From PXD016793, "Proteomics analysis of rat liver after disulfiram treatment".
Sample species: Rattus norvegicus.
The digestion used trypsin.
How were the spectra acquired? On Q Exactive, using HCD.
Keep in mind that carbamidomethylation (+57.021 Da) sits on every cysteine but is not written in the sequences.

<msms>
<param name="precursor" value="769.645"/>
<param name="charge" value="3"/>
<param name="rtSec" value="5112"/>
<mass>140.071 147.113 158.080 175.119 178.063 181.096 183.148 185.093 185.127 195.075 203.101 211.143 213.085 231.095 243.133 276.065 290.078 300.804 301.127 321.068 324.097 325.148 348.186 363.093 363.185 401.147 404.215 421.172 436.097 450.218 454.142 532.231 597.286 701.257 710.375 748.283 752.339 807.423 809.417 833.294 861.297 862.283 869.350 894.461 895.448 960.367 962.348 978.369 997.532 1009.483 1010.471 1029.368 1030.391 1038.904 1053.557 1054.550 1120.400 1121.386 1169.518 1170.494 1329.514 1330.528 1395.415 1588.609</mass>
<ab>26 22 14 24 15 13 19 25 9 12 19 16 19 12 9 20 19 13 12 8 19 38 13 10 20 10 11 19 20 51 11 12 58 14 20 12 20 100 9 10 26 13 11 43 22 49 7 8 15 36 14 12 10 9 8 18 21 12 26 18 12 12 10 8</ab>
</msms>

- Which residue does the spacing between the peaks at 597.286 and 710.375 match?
  A residue mass of 113.084, that of leucine or isoleucine (L/I), matches the observed gap of 113.089.

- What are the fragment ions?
  m/z 147.113: y1 +K
m/z 363.185: y3 +SE
m/z 450.218: y4 +S
m/z 597.286: y5 +F
m/z 710.375: y6 +L
m/z 807.423: y7 +P
m/z 404.215: y7++
m/z 894.461: y8 +S
m/z 1009.483: y9 +D
m/z 1169.518: y10 +C
m/z 1038.904: y17++
m/z 231.095: b2 +ET
m/z 978.369: b8
m/z 1030.391: y17-NH3++
m/z 213.085: b2-H2O
m/z 401.147: b4-H2O
m/z 861.297: b7-H2O
m/z 960.367: b8-H2O
m/z 1120.400: b9-H2O
m/z 203.101: a2
m/z 183.148: internal PL-CO
m/z 185.093: internal SP
m/z 211.143: internal PL
m/z 276.065: internal CD
m/z 301.127: internal YH
m/z 321.068: internal CC
m/z 436.097: internal CCD

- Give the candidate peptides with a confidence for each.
  ETGMYHCVCCDSPLFSSEK
Confidence: very high, 99%

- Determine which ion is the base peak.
  The ion y7 gives the peak at m/z 807.423; it corresponds to the last 7 residues (PLFSSEK), charge 1+.

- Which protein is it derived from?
  Methionine-R-sulfoxide reductase B2, mitochondrial (Msrb2, Q4FZX5), residues 76 to 94.